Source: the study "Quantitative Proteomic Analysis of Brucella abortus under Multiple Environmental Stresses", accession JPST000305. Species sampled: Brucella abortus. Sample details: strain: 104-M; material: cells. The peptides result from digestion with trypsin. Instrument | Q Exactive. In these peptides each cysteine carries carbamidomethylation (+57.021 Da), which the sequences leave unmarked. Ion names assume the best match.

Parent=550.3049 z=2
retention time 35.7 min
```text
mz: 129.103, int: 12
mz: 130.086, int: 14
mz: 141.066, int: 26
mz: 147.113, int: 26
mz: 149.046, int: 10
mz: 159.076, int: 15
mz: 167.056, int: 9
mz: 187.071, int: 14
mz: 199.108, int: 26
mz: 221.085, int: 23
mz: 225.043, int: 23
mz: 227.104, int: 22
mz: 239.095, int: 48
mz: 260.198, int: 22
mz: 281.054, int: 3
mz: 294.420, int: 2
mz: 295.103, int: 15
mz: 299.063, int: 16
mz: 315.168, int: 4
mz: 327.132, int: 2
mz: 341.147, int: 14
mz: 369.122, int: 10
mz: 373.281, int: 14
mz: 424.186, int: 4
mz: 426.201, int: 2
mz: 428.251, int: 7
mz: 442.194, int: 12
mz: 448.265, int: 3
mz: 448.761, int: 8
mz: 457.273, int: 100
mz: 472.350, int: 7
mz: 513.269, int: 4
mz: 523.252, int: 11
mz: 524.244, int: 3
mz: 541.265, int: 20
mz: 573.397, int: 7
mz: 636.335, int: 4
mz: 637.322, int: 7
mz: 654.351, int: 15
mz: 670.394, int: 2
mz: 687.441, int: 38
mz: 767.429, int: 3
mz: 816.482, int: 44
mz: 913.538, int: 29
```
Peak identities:
y1-H2O: 129.103
y1-NH3: 130.086
y1: 147.113
a2: 159.076
b2: 187.071
int(PE-CO): 199.108
int(PE): 227.104
y2: 260.198
int(NTV): 315.168
int(PEN): 341.147
y3: 373.281
int(NTVI): 428.251
int(PENT): 442.194
y8-H2O++: 448.265
y8-NH3++: 448.761
y8++: 457.273
y4: 472.350
int(PENTV): 541.265
y5: 573.397
int(PENTVI): 654.351
y6: 687.441
y7: 816.482
y8: 913.538
Peptide: ADPENTVILK
Confidence: 99%
Calculated monoisotopic mass: 1098.5921 Da
Share of listed intensity explained: 67%
Backbone bonds with an ion: 8 of 9
Species: Brucella abortus
Peptide ends: one end was not made by the enzyme